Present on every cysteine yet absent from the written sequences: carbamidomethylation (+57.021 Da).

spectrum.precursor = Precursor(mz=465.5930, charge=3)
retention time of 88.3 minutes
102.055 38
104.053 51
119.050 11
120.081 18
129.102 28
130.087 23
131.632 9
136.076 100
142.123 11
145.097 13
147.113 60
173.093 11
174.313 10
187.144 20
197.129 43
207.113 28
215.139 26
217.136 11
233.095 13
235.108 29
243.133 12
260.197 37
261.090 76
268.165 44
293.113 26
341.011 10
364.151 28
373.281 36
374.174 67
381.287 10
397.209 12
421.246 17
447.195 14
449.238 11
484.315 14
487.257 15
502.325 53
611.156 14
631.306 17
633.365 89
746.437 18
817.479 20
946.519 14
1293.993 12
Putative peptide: ITAYEALMELIK (confident, 99%)
Molecular formula: C64H107N13O19S
Theoretical neutral mass: 1393.7527 Da
Precursor error: +3.2 ppm
Bond coverage: 8 of 11
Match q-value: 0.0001
Measured neutral mass: 1393.757 Da
Order taken from the database: I1-T2, A3-Y4, A6-L7
Fragment matches: 147.113 y1, 260.197 y2, 373.281 y3, 187.144 y3++, 502.325 y4, 633.365 y5, 817.479 y7, 946.519 y8, 215.139 b2, 449.238 b4, 129.102 y1-H2O, 130.087 y1-NH3, 484.315 y4-H2O, 197.129 b2-H2O, 268.165 b3-H2O, 631.306 b6-H2O, 421.246 a4, 145.097 internal-TA-CO, 173.093 internal-TA, 207.113 internal-AY-CO, 233.095 internal-ME-CO, 235.108 internal-AY, 243.133 internal-EL, 261.090 internal-ME, 293.113 internal-YE, 364.151 internal-AYE, 374.174 internal-LME, 487.257 internal-LMEL, 102.055 immonium E, 104.053 immonium M, 136.076 immonium Y

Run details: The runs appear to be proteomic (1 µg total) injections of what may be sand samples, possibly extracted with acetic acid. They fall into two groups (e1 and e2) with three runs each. The proteins had been digested by trypsin. Fragmentation was carried out by HCD.